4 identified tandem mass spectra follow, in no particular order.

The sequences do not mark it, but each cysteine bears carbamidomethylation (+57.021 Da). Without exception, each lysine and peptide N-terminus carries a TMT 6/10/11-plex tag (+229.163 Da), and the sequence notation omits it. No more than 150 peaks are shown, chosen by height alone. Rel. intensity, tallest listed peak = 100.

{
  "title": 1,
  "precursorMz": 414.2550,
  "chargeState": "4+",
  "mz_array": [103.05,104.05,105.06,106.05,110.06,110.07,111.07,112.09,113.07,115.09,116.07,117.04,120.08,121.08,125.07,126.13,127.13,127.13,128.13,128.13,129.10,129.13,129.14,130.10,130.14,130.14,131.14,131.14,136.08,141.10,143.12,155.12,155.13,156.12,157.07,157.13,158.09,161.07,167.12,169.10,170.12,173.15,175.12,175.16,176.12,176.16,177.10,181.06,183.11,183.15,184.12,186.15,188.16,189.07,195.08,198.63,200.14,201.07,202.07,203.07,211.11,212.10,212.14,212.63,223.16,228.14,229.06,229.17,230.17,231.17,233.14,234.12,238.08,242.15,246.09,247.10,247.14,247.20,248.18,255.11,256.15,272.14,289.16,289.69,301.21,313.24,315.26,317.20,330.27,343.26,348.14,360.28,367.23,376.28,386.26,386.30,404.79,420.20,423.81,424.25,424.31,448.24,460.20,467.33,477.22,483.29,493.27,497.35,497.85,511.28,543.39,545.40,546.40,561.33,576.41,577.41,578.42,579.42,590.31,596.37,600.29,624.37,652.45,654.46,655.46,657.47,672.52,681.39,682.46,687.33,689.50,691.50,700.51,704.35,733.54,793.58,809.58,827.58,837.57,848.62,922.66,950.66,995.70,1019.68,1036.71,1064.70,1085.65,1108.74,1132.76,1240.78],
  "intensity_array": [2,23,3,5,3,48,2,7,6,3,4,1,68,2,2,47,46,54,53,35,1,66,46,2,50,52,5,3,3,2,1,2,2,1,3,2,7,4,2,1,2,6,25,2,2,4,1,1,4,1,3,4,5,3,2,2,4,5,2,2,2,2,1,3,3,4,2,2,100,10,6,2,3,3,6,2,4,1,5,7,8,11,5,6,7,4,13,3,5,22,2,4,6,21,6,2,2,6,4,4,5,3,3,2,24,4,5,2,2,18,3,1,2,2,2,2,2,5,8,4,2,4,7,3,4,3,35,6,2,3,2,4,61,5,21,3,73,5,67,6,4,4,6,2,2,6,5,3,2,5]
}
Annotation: 104.05 immonium M | 105.06 immonium M+i | 110.07 immonium H | 111.07 immonium H+i | 112.09 immonium R-NH3 | 126.13 reporter ion | 127.13 reporter ion | 127.13 reporter ion | 128.13 reporter ion | 128.13 reporter ion | 129.13 reporter ion | 129.14 reporter ion | 130.14 reporter ion | 130.14 reporter ion | 131.14 reporter ion | 131.14 reporter ion | 158.09 y1-NH3 | 161.07 int(GM-CO) | 175.12 y1 | 176.12 y1+i | 189.07 int(GM) | 200.14 int(LN-CO) | 228.14 int(LN) | 230.17 tag ion | 231.17 tag ion+i | 246.09 int(MN) | 247.10 int(MN)+i | 272.14 y2-NH3 | 289.16 y2 | 315.26 a1 | 343.26 b1 | 420.20 y3 | 460.20 y4-NH3 | 477.22 y4 | 590.31 y5 | 672.52 a2 | 687.33 y6-NH3 | 700.51 b2 | 704.35 y6 | 809.58 a3 | 837.57 b3 | 922.66 a4 | 950.66 b4 | 1036.71 a5 | 1064.70 b5
Peptide call: LKHLNLGMNR - firm, 99%

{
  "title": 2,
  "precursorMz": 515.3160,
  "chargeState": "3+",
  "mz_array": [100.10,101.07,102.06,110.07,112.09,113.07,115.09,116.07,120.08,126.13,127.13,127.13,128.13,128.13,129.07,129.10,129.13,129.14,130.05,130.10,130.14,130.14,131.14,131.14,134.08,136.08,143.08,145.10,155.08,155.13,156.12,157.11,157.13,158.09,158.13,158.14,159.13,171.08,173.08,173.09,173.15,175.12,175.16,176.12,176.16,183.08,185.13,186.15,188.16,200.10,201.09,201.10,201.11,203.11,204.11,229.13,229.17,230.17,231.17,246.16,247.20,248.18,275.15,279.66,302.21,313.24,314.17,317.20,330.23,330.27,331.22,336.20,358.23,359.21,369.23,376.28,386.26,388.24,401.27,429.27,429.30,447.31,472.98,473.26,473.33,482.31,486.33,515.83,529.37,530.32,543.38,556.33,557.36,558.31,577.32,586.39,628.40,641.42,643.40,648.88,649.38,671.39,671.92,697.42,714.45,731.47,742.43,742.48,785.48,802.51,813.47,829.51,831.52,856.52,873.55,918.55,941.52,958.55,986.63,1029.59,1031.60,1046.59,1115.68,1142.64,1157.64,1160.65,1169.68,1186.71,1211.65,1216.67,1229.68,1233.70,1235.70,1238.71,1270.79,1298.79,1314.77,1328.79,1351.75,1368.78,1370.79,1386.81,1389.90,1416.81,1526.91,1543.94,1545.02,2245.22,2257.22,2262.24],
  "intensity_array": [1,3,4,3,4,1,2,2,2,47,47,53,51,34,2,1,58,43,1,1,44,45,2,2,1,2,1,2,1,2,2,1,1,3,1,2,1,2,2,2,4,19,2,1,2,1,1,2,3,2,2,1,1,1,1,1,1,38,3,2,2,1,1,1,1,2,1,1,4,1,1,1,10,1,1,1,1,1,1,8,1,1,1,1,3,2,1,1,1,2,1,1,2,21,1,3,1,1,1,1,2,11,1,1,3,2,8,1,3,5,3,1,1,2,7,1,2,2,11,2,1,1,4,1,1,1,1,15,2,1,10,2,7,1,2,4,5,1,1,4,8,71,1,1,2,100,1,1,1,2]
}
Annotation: 101.07 immonium Q | 102.06 immonium E | 112.09 immonium R-NH3 | 126.13 reporter ion | 127.13 reporter ion | 127.13 reporter ion | 128.13 reporter ion | 128.13 reporter ion | 129.13 reporter ion | 129.14 reporter ion | 130.14 reporter ion | 130.14 reporter ion | 131.14 reporter ion | 131.14 reporter ion | 157.11 y1-H2O | 158.09 y1-NH3 | 175.12 y1 | 176.12 y1+i | 229.13 y2-NH3 | 230.17 tag ion | 231.17 tag ion+i | 246.16 y2 | 302.21 y3(2+) | 314.17 int(AEL) | 330.23 a1 | 358.23 b1 | 401.27 a2 | 429.27 b2 | 530.32 a3 | 557.36 int(AQK) | 558.31 b3 | 586.39 y3-NH3 | 628.40 int(AAQK) | 643.40 a4 | 671.39 b4 | 714.45 y4-NH3 | 731.47 y4 | 742.43 b5 | 785.48 y5-NH3 | 802.51 y5 | 813.47 b6 | 856.52 y6-NH3 | 873.55 y6 | 941.52 b7 | 986.63 y7 | 1115.68 y8 | 1169.68 y9-NH3 | 1186.71 y9 | 1270.79 a8 | 1298.79 b8 | 1543.94 prec
Peptide call: QAELAAQKAR - firm, 99%

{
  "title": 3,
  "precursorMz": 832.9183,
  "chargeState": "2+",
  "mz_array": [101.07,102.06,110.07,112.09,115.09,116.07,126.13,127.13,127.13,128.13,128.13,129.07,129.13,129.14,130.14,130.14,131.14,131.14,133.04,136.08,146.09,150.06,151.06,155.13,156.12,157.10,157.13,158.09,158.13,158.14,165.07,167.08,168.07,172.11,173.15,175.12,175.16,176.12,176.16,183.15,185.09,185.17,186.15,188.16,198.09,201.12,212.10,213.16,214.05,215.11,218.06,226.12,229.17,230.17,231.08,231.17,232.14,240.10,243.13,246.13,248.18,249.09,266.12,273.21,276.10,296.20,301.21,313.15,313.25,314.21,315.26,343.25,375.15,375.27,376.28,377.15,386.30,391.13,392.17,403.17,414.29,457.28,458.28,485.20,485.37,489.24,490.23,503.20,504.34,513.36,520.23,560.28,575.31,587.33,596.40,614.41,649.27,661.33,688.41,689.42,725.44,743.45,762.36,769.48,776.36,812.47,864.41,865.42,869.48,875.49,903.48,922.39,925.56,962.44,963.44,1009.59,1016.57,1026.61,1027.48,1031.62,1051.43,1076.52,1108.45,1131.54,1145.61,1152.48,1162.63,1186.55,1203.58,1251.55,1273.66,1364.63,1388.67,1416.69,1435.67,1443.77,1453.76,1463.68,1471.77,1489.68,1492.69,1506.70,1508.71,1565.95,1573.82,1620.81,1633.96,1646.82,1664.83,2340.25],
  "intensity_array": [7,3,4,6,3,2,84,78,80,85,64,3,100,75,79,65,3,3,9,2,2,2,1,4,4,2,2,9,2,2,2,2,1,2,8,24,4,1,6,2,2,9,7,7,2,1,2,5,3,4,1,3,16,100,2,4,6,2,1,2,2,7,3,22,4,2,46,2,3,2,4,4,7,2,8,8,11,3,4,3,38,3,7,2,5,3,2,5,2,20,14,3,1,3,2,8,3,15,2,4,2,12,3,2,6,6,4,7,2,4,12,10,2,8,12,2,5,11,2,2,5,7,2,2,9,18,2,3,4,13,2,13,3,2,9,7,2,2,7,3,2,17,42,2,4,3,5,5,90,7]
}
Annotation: 101.07 immonium Q | 102.06 immonium E | 112.09 immonium R-NH3 | 126.13 reporter ion | 127.13 reporter ion | 127.13 reporter ion | 128.13 reporter ion | 128.13 reporter ion | 129.13 reporter ion | 129.14 reporter ion | 130.14 reporter ion | 130.14 reporter ion | 131.14 reporter ion | 131.14 reporter ion | 133.04 immonium C(cam) | 158.09 y1-NH3 | 175.12 y1 | 176.12 y1+i | 215.11 y2-NH3 | 230.17 tag ion | 231.17 tag ion+i | 232.14 y2 | 273.21 a1 | 296.20 int(LVT-H2O) | 301.21 b1 | 314.21 int(LVT) | 375.15 y3-NH3 | 386.30 a2 | 391.13 int(TEC) | 392.17 y3 | 403.17 int(ECL) | 414.29 b2 | 485.37 a3 | 503.20 y4-NH3 | 513.36 b3 | 520.23 y4 | 596.40 b4-H2O | 614.41 b4 | 649.27 y5 | 725.44 b5-H2O | 743.45 b5 | 762.36 y6 | 875.49 a6 | 903.48 b6 | 922.39 y7 | 1016.57 b7 | 1051.43 y8 | 1145.61 b8 | 1152.48 y9 | 1251.55 y10 | 1273.66 b9 | 1364.63 y11 | 1664.83 prec
Peptide call: ALVTECLEQCGR - firm, 99%

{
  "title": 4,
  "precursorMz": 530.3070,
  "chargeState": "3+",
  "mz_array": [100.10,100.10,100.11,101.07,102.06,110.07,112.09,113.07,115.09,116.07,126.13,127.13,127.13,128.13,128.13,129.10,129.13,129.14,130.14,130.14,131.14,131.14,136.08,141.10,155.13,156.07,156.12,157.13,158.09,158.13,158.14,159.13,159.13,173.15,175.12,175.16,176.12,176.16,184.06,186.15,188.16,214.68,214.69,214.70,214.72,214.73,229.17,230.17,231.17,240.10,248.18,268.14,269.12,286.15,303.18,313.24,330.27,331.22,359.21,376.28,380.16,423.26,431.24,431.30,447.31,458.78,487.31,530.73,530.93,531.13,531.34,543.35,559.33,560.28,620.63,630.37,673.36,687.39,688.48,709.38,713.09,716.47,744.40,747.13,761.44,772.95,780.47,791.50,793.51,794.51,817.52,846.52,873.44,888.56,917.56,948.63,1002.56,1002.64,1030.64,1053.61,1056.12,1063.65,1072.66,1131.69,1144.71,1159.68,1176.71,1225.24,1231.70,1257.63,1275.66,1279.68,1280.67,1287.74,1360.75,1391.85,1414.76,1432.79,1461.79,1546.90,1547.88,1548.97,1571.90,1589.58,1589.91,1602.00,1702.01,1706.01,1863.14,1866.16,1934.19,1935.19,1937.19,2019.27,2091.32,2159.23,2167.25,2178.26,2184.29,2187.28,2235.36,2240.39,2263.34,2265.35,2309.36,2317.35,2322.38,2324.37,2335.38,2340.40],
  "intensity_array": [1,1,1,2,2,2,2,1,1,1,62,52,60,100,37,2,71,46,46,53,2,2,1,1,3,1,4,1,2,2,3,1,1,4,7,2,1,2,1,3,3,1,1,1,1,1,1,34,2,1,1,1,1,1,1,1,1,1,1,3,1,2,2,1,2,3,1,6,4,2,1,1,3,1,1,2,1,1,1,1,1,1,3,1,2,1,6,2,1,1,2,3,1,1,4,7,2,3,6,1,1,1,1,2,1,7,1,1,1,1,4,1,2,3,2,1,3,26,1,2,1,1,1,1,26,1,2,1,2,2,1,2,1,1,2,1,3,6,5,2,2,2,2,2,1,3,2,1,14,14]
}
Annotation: 101.07 immonium Q | 102.06 immonium E | 112.09 immonium R-NH3 | 126.13 reporter ion | 127.13 reporter ion | 127.13 reporter ion | 128.13 reporter ion | 128.13 reporter ion | 129.13 reporter ion | 129.14 reporter ion | 130.14 reporter ion | 130.14 reporter ion | 131.14 reporter ion | 131.14 reporter ion | 158.09 y1-NH3 | 175.12 y1 | 176.12 y1+i | 230.17 tag ion | 231.17 tag ion+i | 286.15 y2-NH3 | 303.18 y2 | 331.22 a1 | 359.21 b1 | 423.26 b3(2+) | 431.24 y3 | 458.78 b4(2+) | 560.28 y4 | 673.36 y5 | 688.48 a2 | 716.47 b2 | 744.40 y6 | 817.52 a3 | 873.44 y7
Peptide call: EKEALEQQR - good, 90%

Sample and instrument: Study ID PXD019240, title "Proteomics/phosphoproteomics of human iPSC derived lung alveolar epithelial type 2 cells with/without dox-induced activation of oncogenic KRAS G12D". Organism: Homo sapiens. Enzymatic digestion was performed using trypsin. Which instrument? Q Exactive HF-X. The software merged each recognised isotope cluster into one peak at charge 1.